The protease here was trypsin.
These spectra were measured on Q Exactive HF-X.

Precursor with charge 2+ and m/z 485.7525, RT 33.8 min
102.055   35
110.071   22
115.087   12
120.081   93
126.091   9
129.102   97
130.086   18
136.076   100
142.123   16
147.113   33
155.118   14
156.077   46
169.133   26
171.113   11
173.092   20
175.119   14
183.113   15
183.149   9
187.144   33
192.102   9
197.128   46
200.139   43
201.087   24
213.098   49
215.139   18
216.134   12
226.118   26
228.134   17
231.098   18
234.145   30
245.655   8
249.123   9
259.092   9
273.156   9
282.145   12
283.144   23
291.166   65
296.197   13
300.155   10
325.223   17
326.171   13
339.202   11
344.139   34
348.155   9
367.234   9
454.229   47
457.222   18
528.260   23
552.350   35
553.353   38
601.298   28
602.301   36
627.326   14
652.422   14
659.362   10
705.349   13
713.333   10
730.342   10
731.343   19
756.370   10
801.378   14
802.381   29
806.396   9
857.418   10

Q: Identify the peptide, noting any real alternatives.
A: ITEVALMGH, probability 99%

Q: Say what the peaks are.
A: y2 213.098, b2-H2O 197.128, y1 156.077, imm(E) 102.055, y3 344.139, a2 187.144, y5 528.260, imm(H) 110.071, b2 215.139, y4 457.222, y6 627.326, b3-H2O 326.171, internal EVA-H2O 282.145, y7 756.370, internal EVA 300.155, y8 857.418

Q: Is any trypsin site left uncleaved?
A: Missed sites: 0.

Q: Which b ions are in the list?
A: b2.

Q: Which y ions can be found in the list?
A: y1, y2, y3, y4, y5, y6, y7 and y8.

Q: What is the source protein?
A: Apolipoprotein B-100 (APOB, P04114, Homo sapiens), residues 1101 to 1109.